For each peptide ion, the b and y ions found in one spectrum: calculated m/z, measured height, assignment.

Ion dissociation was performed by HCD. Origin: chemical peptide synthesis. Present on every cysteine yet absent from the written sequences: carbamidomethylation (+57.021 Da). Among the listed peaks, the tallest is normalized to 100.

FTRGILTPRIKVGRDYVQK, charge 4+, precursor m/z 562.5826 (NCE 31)
147.113, 32% y1; 275.171, 4% y2; 405.224, 2% b3; 521.811, 6% b9 2+; 532.667, 4% b14 3+; 537.303, 2% y4;
558.333, 100% y14 3+; 571.009, 24% b15 3+; 575.330, 4% b5; 615.035, 4% y16 3+; 625.363, 18% b16 3+; 658.386, 66% b17 3+;
688.414, 4% b6; 701.073, 98% b18 3+

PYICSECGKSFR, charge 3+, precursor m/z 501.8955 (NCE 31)
175.119, 10% y1; 261.123, 40% b2; 297.672, 2% y5 2+; 322.187, 6% y2; 374.207, 5% b3; 377.687, 11% y6 2+;
409.219, 33% y3; 442.208, 4% y7 2+; 485.724, 13% y8 2+; 534.238, 3% b4; 537.314, 7% y4; 548.234, 2% b9 2+;
565.740, 100% y9 2+; 594.336, 28% y5; 621.270, 5% b5; 622.282, 74% y10 2+; 703.813, 53% y11 2+; 750.313, 2% b6;
754.366, 29% y6; 883.409, 15% y7; 970.441, 39% y8; 1130.472, 28% y9; 1243.556, 1% y10

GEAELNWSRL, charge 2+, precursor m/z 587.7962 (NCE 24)
132.102, 3% y1; 187.071, 42% b2; 258.108, 31% b3; 288.203, 17% y2; 375.235, 38% y3; 387.151, 33% b4;
394.724, 7% y6 2+; 459.246, 3% y7 2+; 494.764, 29% y8 2+; 500.235, 22% b5; 522.249, 17% b9 2+; 559.285, 1% y9 2+;
561.314, 50% y4; 614.278, 8% b6; 675.357, 100% y5; 788.441, 77% y6; 800.357, 8% b7; 887.389, 3% b8;
917.484, 40% y7; 988.521, 45% y8; 1043.490, 2% b9

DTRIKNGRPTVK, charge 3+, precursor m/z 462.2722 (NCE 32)
147.113, 100% y1; 217.082, 3% b2; 246.181, 12% y2; 373.183, 26% b3; 386.227, 6% y7 2+; 444.282, 9% y4;
450.275, 12% y8 2+; 471.267, 26% b8 2+; 486.267, 12% b4; 506.817, 6% y9 2+; 570.318, 74% b10 2+; 614.362, 18% b5;
619.852, 88% b11 2+; 657.404, 18% y6; 771.447, 21% y7

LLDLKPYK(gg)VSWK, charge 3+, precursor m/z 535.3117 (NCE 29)
147.113, 5% y1; 227.175, 16% b2; 333.192, 4% y2; 342.202, 7% b3; 420.224, 5% y3; 511.277, 12% y7 2+;
519.293, 6% y4; 575.324, 24% y8 2+; 631.866, 24% y9 2+; 689.380, 100% y10 2+; 745.922, 48% y11 2+; 761.430, 2% y5;
924.494, 2% y6; 1021.547, 61% y7; 1149.641, 2% y8